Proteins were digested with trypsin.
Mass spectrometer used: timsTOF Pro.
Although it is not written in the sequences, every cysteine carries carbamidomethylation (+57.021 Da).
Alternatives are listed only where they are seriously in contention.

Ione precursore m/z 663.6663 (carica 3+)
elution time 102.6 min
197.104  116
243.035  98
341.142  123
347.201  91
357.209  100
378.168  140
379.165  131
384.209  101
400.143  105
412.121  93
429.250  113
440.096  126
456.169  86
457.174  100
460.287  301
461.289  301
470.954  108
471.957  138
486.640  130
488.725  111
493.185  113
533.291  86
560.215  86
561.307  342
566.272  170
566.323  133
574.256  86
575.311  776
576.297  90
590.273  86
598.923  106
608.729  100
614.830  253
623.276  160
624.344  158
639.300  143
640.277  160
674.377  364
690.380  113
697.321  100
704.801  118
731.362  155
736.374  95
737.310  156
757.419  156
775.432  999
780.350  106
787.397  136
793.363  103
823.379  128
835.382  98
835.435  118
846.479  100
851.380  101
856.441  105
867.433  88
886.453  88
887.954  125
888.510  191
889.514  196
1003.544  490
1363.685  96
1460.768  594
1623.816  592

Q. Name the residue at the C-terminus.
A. R (arginine).

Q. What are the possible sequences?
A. AFFYVDDKDLTVDITAR, 0.99

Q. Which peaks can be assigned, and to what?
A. y3 = 347.201 | int KDL = 357.209 | int YVD = 378.168 | y4 = 460.287 | y10(2+) = 566.323 | y5 = 575.311 | y11-H2O(2+) = 614.830 | y6 = 674.377 | y7-H2O = 757.419 | y7 = 775.432 | y8 = 888.510 | y8+i = 889.514 | y9 = 1003.544 | y13 = 1460.768 | y14 = 1623.816

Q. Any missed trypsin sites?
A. Missed cleavages: 1; C-terminal to K8.

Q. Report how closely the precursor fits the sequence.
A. Error in ppm: -6.0 (calculated m/z 663.6703).